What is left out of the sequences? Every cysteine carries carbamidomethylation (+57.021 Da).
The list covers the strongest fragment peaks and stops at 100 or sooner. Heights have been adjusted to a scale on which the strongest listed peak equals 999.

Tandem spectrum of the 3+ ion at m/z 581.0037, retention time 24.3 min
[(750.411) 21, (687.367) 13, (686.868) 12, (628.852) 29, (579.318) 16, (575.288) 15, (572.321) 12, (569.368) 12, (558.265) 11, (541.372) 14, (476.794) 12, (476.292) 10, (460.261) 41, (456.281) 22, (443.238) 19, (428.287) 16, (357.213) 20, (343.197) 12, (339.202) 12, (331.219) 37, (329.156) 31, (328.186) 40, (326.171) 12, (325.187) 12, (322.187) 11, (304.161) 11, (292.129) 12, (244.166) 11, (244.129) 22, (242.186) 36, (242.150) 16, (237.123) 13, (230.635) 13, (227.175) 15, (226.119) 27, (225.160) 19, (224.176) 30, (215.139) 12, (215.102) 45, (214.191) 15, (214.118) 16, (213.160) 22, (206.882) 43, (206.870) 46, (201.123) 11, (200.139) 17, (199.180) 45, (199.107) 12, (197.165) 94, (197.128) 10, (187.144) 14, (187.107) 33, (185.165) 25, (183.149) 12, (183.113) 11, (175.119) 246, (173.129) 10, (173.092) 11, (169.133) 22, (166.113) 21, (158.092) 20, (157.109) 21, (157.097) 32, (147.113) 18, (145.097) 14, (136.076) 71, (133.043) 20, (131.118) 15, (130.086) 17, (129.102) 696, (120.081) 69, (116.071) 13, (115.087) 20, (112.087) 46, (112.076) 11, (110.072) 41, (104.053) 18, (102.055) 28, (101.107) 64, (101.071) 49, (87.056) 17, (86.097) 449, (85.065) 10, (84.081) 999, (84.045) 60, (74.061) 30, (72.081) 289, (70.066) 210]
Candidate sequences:
#1 KLKDVLLQVEDERR, probability 0.99
Modifications: none; Formula: C75H133N23O24; Calculated monoisotopic mass: 1739.9894 Da; Bonds covered: 7 of 13; Protein match: Myosin-9 (Myh9, Q8VDD5); Residues: 1843-1856; Organism: Mus musculus; Precursor neutral mass: 1739.989 Da; Stretches of unproven order: K1-L2, K3-D4, L6-E10
Ions assigned: {"72.08": "V immonium", "84.05": "E-H2O immonium", "84.08": "K-NH3 immonium", "86.10": "L/I immonium", "101.07": "Q immonium", "101.11": "a1", "102.06": "E immonium", "112.09": "R-NH3 immonium", "157.11": "y1-H2O", "158.09": "y1-NH3", "166.11": "y2++", "175.12": "y1", "214.19": "a2", "224.18": "b2-H2O", "225.16": "b2-NH3", "230.64": "y3++", "242.19": "b2", "328.19": "internal-DVL", "331.22": "y2", "343.20": "internal-KDV", "357.21": "internal-LKD", "443.24": "y3-NH3", "456.28": "internal-LKDV", "460.26": "y3", "558.27": "y4-NH3", "575.29": "y4", "579.32": "y9++", "628.85": "y10++", "750.41": "y12++"}

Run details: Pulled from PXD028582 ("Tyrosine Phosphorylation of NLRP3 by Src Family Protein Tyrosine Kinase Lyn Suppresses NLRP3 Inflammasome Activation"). Sample: Mus musculus. Proteolysis: trypsin. Analysis was carried out on Q Exactive HF.